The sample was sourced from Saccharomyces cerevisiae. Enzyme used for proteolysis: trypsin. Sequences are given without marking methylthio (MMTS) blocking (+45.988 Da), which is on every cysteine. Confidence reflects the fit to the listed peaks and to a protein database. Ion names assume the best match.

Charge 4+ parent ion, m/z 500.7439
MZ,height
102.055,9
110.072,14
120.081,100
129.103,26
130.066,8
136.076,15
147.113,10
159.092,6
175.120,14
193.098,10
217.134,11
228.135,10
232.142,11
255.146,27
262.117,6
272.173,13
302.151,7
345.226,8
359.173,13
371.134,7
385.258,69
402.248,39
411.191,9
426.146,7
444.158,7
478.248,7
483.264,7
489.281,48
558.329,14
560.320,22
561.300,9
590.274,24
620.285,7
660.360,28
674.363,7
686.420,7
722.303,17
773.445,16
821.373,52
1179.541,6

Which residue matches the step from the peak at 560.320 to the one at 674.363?
Difference 114.043, in line with asparagine (N) (residue mass 114.043).

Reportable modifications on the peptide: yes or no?
No, none.

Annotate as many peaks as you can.
  175.120 y1
  232.142 y2
  345.226 y3
  402.248 y4
  489.281 y5
  560.320 y6
  674.363 y7
  722.303 b6
  821.373 b7
  411.191 b7++
  1179.541 b11
  590.274 b11++
  228.135 internal-GLG
  302.151 internal-PFG
  359.173 internal-PFGG
  620.285 internal-PFGGFN
  110.072 immonium H
  120.081 immonium F

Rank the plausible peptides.
1. NDFHHAVPFGGFNASGLGR (confidence 0.99)

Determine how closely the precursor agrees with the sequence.
The calculated value is m/z 500.7435, and the resulting error is +0.8 ppm.

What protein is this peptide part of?
Potassium-activated aldehyde dehydrogenase, mitochondrial (ALD4, P46367), residues 479 to 497.

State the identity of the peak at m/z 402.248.
m/z 402.248: y4, the last 4 residues (GLGR), charge 1+.